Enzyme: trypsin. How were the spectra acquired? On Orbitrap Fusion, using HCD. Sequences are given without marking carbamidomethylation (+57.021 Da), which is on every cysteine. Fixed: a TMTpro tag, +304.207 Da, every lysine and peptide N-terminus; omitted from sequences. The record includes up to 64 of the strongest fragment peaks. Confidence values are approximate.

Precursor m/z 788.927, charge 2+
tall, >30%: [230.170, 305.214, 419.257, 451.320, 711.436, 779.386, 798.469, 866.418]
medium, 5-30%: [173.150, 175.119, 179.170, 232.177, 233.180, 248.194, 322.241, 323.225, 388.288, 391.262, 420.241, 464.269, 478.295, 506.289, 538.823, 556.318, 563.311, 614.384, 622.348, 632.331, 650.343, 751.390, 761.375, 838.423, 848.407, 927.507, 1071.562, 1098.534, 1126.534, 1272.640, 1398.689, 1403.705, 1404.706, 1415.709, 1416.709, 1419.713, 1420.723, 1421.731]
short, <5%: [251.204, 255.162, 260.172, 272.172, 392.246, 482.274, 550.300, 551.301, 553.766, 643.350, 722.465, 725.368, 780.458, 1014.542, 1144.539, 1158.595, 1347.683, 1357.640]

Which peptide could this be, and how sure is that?
NSGSESPYK
Match probability: 0.99

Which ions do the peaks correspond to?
[(451.320, "y_1"), (614.384, "y_2"), (711.436, "y_3"), (798.469, "y_4"), (927.507, "y_5"), (1014.542, "y_6"), (1071.562, "y_7"), (1158.595, "y_8"), (419.257, "b_1"), (506.289, "b_2"), (563.311, "b_3"), (650.343, "b_4"), (779.386, "b_5"), (866.418, "b_6"), (1126.534, "b_8"), (780.458, "y_4-H2O"), (632.331, "b_4-H2O"), (761.375, "b_5-H2O"), (848.407, "b_6-H2O"), (391.262, "a_1"), (478.295, "a_2"), (622.348, "a_4"), (751.390, "a_5"), (838.423, "a_6"), (1098.534, "a_8"), (305.214, "whole tag")]

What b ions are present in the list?
b1, b2, b3, b4, b5, b6 and b8.

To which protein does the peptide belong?
S-phase cyclin A-associated protein in the ER (Scaper, A0ABK0M1U7), residues 887 to 895.

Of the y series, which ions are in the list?
y1, y2, y3, y4, y5, y6, y7 and y8.

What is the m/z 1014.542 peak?
For m/z 1014.542, the assignment is y_6: the last 6 residues (SESPYK), charge 1+.